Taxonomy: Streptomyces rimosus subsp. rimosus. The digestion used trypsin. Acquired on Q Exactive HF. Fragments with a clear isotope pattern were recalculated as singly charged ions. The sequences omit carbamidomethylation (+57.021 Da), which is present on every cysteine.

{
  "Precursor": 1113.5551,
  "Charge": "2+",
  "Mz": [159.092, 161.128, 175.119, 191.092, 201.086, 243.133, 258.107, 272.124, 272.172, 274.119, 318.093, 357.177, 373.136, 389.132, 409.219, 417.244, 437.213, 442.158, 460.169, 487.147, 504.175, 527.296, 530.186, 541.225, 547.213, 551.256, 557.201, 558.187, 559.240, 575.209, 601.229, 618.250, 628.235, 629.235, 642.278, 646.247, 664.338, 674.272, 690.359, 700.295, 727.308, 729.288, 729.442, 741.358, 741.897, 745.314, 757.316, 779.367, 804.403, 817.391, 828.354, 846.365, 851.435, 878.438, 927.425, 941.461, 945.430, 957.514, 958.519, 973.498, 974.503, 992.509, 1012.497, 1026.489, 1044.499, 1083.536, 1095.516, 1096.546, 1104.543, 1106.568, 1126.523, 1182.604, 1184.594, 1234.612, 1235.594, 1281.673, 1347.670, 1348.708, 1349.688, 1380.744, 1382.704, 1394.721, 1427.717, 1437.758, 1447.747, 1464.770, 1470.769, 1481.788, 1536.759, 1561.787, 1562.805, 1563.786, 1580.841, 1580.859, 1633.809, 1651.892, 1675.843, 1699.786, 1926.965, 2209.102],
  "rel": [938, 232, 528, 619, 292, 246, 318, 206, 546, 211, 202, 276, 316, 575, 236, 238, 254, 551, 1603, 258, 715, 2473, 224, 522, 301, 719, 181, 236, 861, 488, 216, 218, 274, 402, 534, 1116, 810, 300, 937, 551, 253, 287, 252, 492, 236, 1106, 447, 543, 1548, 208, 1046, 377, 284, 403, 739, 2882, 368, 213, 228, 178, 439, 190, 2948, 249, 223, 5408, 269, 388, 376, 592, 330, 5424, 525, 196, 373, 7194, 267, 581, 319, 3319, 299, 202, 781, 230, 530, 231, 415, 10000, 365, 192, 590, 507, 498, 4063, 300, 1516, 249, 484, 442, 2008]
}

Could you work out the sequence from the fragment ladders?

The neutral mass calculated from the precursor m/z 1113.5551 and charge 2+ is 2225.096 Da.

Reading the y ions from the C-terminus, with water plus a proton (19.018) as the start:
y1 175.119: +156.101 = R
y2 272.172: +97.053 = P
y? 527.296: +255.124 = an open gap
y? 690.359: +163.063 = Y
y? 804.403: +114.044 = N
y? 941.461: +137.058 = H
y? 1012.497: +71.036 = A
y? 1083.536: +71.039 = A
y? 1182.604: +99.068 = V
y? 1281.673: +99.069 = V
y? 1380.744: +99.071 = V
y? 1481.788: +101.044 = T
y? 1580.859: +99.071 = V
y? 1651.892: +71.033 = A
Delta mass, final y ion to intact peptide (MH+): 574.21 = an open gap

Series: b; read from: N-terminus; start: a proton (1.007):
b2 274.119: +273.112 = tentatively C(+57.02) + L/I, or S + W, order unknown
b4 504.175: +230.056 = a mass that would fit D + D
b5 575.209: +71.034 = A
b6 646.247: +71.038 = A
b7 745.314: +99.067 = V
b8 846.365: +101.051 = T
b9 945.430: +99.065 = V
b10 1044.499: +99.069 = V
b? 1536.759: +492.260 = an open gap

From these steps alone: [gap 273.112][gap 230.056]AAVTVVVAAHNY[gap 255.124]PR.

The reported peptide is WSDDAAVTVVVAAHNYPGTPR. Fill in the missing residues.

273.112 = WS (calculated 273.111)
230.056 = DD (calculated 230.054)
255.124 = PGT (calculated 255.122)
Whole peptide: calculated 2225.087 Da, measured 2225.096.

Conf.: 99%
Peak annotations: 159.092 (imm W); 175.119 (y1); 258.107 (internal-DAA); 272.172 (y2); 274.119 (b2); 318.093 (internal-SDD); 357.177 (internal-DAAV); 373.136 (internal-DDAA); 389.132 (internal-SDDA); 504.175 (b4); 527.296 (y5); 547.213 (a5); 557.201 (b5-H2O); 575.209 (b5); 618.250 (a6); 628.235 (b6-H2O); 646.247 (b6); 690.359 (y6); 727.308 (b7-H2O); 745.314 (b7); 804.403 (y7); 828.354 (b8-H2O); 846.365 (b8); 927.425 (b9-H2O); 941.461 (y8); 945.430 (b9); 1012.497 (y9); 1026.489 (b20++); 1044.499 (b10); 1083.536 (y10); 1104.543 (p-H2O++); 1182.604 (y11); 1281.673 (y12); 1380.744 (y13); 1464.770 (y14-NH3); 1481.788 (y14); 1536.759 (b15); 1580.859 (y15); 1651.892 (y16)